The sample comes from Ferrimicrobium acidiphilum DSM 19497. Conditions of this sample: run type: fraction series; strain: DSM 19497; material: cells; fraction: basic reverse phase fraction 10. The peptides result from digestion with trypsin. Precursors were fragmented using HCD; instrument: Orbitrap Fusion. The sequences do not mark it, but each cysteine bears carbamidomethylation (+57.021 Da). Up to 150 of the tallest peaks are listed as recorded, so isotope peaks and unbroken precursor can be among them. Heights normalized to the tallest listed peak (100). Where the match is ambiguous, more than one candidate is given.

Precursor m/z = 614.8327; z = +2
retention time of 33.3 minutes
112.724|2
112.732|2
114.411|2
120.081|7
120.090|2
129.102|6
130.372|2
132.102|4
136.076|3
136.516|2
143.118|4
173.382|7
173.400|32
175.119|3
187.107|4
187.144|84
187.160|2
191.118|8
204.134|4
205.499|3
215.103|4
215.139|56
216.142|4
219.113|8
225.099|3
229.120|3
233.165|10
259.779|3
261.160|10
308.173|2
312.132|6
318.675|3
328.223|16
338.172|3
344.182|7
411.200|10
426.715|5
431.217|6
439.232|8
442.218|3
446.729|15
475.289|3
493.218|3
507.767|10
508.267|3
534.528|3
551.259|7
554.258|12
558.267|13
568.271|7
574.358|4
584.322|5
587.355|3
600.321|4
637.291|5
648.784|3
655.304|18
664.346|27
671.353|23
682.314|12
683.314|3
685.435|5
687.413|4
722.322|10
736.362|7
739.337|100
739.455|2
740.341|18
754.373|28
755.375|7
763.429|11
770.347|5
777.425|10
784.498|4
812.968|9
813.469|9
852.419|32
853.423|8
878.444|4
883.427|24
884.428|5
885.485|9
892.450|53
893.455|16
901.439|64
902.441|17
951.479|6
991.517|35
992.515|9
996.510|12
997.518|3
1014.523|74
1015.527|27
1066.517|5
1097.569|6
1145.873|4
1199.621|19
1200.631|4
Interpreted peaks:
* 187.144 = a2
* 1014.523 = y9
* 901.439 = y8
* 215.139 = b2
* 754.373 = y7
* 1015.527 = y9 isotope
* 883.427 = y8-H2O
* 655.304 = y6
* 902.441 = y8 isotope
* 328.223 = b3
* 996.510 = y9-H2O
* 261.160 = internal IF
* 233.165 = internal IF-CO
* 411.200 = internal VSHS
* 507.767 = y9²⁺
* 885.485 = b8
* 344.182 = y3
* 120.081 = F immonium
* 755.375 = y7 isotope
* 736.362 = y7-H2O
* 568.271 = y5
* 1097.569 = b10
* 312.132 = internal SHS
* 431.217 = y4
* 637.291 = y6-H2O
* 884.428 = y8-H2O isotope
* 132.102 = y1
* 187.107 = internal VS
* 216.142 = b2 isotope
* 574.358 = b5
* 508.267 = y9²⁺ isotope
* 997.518 = y9-H2O isotope
* 475.289 = b4
* 442.218 = y8-H2O²⁺
* 229.120 = y2-H2O
* 225.099 = internal SH
Best match: TIIFVSHSPDL - confident
Mods: none | Theoretical neutral mass: 1227.6499 Da | Share of listed intensity explained: 47% | Bond coverage: 8 of 10 | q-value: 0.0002 | Protein: Teichoic acids export ATP-binding protein TagH (tagH, A0A0D8FVE7) | Protein's organism: Ferrimicrobium acidiphilum | Cleavage: one end was not made by the enzyme | Order not shown by the fragments: T1-I2, P9-D10